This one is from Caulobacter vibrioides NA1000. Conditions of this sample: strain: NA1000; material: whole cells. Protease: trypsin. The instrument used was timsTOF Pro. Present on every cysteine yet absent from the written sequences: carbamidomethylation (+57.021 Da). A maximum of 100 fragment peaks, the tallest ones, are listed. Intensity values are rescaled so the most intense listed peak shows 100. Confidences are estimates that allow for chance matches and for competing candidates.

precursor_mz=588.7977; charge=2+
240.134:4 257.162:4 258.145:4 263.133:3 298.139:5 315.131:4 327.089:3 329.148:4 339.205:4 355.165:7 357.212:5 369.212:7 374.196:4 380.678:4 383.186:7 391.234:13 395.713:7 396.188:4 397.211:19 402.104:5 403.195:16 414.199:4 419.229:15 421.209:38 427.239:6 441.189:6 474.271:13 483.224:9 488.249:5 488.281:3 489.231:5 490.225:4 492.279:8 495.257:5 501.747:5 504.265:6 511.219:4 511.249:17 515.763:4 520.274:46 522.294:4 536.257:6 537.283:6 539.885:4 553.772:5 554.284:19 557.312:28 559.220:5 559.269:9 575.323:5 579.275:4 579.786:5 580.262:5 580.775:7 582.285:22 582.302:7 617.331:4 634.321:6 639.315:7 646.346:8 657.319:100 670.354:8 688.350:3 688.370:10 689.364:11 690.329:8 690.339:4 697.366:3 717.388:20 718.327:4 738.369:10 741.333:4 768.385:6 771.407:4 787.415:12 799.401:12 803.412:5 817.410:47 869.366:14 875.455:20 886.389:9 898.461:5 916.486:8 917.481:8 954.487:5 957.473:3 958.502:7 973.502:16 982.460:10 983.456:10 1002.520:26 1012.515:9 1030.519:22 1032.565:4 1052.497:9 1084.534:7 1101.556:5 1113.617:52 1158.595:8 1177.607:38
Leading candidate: EKYVPAEVGGAG 99%
Modified residues: none; Elemental formula: C52H81N13O18; Calculated mass: 1175.5823 Da; Bonds covered: 10 of 11; Source protein: Glutathione reductase (CCNA_02387, A0A0H3C9N8); Neutral mass: 1175.581 Da; Order not fixed by the main ion series: E1-K2
Explained peaks: [(489.231, "y6"), (657.319, "y8 +PA"), (258.145, "b2 +EK"), (421.209, "b3 +Y"), (520.274, "b4 +V"), (617.331, "b5 +P"), (688.370, "b6 +A"), (817.410, "b7 +E"), (916.486, "b8 +V"), (973.502, "b9 +G"), (1030.519, "b10 +G"), (515.763, "b10²⁺"), (1101.556, "b11 +A"), (639.315, "y8-H2O"), (738.369, "y9-H2O"), (240.134, "b2-H2O"), (403.195, "b3-H2O"), (670.354, "b6-H2O"), (799.401, "b7-H2O"), (898.461, "b8-H2O"), (1012.515, "b10-H2O"), (1084.534, "b11-NH3"), (492.279, "a4"), (1002.520, "a10"), (579.786, "prec-H2O²⁺"), (298.139, "int. PAE"), (391.234, "int. KYV"), (397.211, "int. VPAE"), (511.249, "int. PAEVGG")]